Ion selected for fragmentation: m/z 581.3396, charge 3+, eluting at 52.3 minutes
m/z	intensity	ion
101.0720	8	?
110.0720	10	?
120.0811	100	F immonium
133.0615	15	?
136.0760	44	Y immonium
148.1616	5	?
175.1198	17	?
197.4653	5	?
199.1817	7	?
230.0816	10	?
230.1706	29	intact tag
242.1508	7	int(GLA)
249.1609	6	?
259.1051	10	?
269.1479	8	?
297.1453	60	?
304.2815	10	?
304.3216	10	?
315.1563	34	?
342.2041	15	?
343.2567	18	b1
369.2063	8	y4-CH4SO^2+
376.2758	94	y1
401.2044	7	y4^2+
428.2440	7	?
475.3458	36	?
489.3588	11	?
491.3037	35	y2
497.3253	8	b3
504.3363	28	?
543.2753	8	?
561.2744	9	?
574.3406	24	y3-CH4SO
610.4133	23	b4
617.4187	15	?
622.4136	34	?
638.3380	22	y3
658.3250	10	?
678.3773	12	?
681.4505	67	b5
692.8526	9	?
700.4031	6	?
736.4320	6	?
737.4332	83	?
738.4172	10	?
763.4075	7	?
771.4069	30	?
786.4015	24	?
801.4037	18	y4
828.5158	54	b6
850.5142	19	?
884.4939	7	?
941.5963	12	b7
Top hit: [+229.1629]-LPGLAFLYM[+15.9949]DK[+229.1629], confident, 99%
Modifications: a TMT 6/10/11-plex tag on the N-terminus, oxidation on M9 and a TMT 6/10/11-plex tag on K11; Elemental formula: C77[13C]8H134N14[15N]2O20S; Calculated monoisotopic mass: 1740.9890 Da; Precursor error: +4.6 ppm; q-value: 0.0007; Source protein: Prolargin (Prelp, Q9EQP5); Organism: Rattus norvegicus
Apparently also in the isolation window: [+229.1629]-TDDPLLQLLQK[+229.1629]/3 at m/z 581.36, with y2 504.3363, b3 561.2744, y3 617.4187, b4 658.3250, b5 771.4069, b6 884.4939

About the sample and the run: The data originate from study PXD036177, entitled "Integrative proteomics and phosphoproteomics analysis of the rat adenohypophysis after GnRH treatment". Origin (species): Rattus norvegicus. Sample conditions: material: adenohypophysis; multiplexed conditions: negative control and GnRH (gonadorelin) treated. Digestion: trypsin. Precursors were fragmented using HCD; instrument: Q Exactive HF.